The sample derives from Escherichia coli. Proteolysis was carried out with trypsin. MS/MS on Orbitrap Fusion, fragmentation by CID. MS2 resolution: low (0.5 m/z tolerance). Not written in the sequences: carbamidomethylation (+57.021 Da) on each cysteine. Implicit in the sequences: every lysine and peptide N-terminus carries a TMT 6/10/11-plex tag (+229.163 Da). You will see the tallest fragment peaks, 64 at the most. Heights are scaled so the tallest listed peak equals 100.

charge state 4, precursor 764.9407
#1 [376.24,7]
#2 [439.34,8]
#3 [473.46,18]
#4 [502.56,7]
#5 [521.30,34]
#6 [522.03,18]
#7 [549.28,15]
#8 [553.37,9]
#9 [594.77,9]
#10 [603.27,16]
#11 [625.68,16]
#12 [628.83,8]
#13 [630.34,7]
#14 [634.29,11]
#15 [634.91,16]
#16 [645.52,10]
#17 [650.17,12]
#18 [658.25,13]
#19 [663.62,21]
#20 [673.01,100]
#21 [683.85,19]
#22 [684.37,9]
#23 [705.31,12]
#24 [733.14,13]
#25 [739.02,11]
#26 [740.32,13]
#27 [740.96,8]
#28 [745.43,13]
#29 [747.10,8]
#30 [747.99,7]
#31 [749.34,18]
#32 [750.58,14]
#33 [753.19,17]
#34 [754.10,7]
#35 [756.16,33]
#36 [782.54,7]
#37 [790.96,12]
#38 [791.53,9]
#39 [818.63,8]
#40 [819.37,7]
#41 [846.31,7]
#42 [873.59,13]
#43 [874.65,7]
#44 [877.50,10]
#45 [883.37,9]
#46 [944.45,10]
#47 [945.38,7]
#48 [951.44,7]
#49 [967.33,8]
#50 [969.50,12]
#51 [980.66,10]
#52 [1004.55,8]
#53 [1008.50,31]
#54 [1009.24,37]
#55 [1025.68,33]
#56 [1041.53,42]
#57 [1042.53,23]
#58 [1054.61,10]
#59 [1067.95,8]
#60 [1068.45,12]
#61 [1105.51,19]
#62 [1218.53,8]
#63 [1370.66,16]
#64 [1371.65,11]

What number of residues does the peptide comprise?
It has 24 residues.

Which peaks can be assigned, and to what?
b16+++ (673.01) | y8+ (1041.53) | y8++ (521.30) | b16++ (1008.50) | y8+ isotope (1042.53) | b18++ (1105.51) | b10++ (683.85) | y4+ (603.27) | b7++ (549.28) | b17+++ (705.31) | b12++ (790.96) | y12++ (739.02) | y17++ (980.66) | y7+ (944.45) | b14++ (883.37) | y7+ isotope (945.38) | b15++ (951.44) | y14++ (846.31) | y1+ (376.24)

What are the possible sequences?
KGGPLADGIVITPSHNPPEDGGIK
Certainty: 99%